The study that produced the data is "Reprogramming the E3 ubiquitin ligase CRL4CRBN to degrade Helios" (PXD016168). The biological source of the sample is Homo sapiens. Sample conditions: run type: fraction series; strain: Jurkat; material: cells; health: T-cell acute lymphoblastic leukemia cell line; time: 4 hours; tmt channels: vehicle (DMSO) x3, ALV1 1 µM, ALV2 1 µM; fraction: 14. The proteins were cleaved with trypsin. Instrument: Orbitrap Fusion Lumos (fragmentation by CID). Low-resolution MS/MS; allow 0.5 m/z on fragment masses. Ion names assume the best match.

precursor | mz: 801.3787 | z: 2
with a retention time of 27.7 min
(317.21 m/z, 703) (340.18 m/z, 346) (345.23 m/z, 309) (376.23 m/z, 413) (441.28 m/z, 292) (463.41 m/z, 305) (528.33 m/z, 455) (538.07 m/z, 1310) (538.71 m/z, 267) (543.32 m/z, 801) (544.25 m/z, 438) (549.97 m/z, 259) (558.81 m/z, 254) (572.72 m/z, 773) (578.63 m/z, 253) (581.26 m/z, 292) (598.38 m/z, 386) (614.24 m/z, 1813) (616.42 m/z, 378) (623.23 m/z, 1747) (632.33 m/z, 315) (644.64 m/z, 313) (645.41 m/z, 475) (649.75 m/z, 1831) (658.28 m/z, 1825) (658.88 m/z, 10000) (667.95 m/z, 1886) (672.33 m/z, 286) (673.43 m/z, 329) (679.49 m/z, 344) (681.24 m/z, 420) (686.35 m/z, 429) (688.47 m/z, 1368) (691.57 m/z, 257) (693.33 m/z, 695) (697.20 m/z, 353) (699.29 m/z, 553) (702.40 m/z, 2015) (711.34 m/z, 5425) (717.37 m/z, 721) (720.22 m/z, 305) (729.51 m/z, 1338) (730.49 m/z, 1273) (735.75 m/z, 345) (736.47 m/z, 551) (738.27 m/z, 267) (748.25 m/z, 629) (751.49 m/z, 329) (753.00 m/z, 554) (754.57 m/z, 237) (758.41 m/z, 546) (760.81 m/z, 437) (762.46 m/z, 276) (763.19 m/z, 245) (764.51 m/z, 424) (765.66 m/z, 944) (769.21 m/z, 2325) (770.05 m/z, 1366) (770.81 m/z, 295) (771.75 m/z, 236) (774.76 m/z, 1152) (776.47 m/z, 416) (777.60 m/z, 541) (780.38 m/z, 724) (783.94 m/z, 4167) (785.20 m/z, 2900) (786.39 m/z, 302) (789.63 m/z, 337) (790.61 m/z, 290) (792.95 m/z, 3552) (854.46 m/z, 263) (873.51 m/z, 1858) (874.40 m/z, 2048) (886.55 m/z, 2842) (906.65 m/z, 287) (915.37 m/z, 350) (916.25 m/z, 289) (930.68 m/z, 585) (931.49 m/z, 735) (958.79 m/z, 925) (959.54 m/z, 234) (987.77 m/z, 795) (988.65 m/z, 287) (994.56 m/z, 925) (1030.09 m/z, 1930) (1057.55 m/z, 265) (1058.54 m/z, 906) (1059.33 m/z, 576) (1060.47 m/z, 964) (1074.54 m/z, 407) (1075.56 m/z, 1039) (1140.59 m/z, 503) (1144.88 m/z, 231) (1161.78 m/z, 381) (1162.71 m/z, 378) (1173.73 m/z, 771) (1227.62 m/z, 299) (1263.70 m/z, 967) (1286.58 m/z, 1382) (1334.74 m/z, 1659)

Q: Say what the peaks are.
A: 340.18 y3; 441.28 y4; 528.33 y5; 672.33 y7; 729.51 y8; 317.21 b1; 543.32 b3; 873.51 b7; 1074.54 b10; 616.42 a4; 673.43 a5

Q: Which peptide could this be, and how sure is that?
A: [TMT6plex]-SPETGTAGGSSTASY
Chance of being right: 99%

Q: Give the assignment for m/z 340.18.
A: m/z 340.18 is identified as y3, representing the last 3 residues (ASY), charge 1+.

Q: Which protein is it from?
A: Biorientation of chromosomes in cell division protein 1-like 1 (BOD1L1, Q8NFC6), residues 2475 to 2489.